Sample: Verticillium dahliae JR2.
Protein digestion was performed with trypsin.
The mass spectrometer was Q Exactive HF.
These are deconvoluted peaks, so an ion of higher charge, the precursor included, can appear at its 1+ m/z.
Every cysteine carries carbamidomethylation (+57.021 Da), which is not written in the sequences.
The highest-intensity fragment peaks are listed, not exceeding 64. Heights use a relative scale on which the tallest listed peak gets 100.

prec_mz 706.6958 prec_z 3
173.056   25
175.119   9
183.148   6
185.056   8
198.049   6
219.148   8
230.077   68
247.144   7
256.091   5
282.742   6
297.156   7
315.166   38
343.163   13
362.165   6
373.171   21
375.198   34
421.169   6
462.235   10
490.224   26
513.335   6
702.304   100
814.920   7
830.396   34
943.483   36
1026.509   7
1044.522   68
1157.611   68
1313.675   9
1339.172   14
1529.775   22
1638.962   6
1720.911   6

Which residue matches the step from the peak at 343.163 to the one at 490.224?
Peak-to-peak difference 147.061; matches phenylalanine (F), residue mass 147.068.

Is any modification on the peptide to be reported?
Yes, record deamidation on N1.

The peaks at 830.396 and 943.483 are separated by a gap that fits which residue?
Peak-to-peak difference 113.087; matches leucine or isoleucine (L/I), residue mass 113.084.

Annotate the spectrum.
175.119 y1 +R, 375.198 y3 +AE, 702.304 y6 +PDD, 830.396 y7 +K, 943.483 y8 +L, 1044.522 y9 +T, 1157.611 y10 +L, 1529.775 y14, 173.056 b2 +N[+0.9840]G, 230.077 b3 +G, 343.163 b4 +L, 490.224 b5 +F, 814.920 b16^2, 1026.509 y9-18, 315.166 a4, 462.235 a5, 219.148 internal FV-28, 247.144 internal FV, 373.171 internal VDTG

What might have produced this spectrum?
1. N[+0.9840]GGLFVDTGVLTLKPDDAER [high, 95%]

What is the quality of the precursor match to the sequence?
We calculate m/z 706.6953, so the error is +0.7 ppm.

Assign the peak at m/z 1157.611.
The peak at m/z 1157.611 is the ion y10, which here means the last 10 residues (LTLKPDDAER), charge 1+.

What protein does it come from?
Urg3 (BJF96_g6093, A0A2J8C0K6), residues 417 to 436.

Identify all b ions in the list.
b2, b3, b4, b5 and b16.